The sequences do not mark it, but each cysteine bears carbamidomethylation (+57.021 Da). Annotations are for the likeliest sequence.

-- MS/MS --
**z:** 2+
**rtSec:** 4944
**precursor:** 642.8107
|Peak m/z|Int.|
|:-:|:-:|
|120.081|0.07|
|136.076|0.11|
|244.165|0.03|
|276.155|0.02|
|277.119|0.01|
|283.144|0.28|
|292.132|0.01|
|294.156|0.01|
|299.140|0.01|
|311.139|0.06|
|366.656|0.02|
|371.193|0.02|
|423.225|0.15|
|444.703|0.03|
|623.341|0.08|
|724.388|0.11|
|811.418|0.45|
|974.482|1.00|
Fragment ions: imm F (120.081) | imm Y (136.076) | y2 (276.155) | int(FE) (277.119) | a2 (283.144) | b2 (311.139) | y3 (423.225) | y5 (623.341) | y6 (724.388) | y7 (811.418) | y8 (974.482)
Leading candidate: FYYSTSIFEK
Reliability: 0.99
Modifications: none; Elemental formula: C63H85N11O18; Theoretical neutral mass: 1283.6074 Da; Precursor error: -0.4 ppm; Explained intensity: 95%; Bonds covered: 6 of 9; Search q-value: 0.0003; Protein match: Solute carrier family 2, facilitated glucose transporter member 1 (SLC2A1, P11166); Position in protein: 291-300

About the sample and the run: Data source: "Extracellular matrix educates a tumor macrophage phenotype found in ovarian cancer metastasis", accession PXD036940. The specimen is from Homo sapiens. Sample details: clinical group: ovarian cancer metastasis; extract: ECM enrichment, urea solubilization, trypsin digest. Protease: trypsin. MS used: Q Exactive.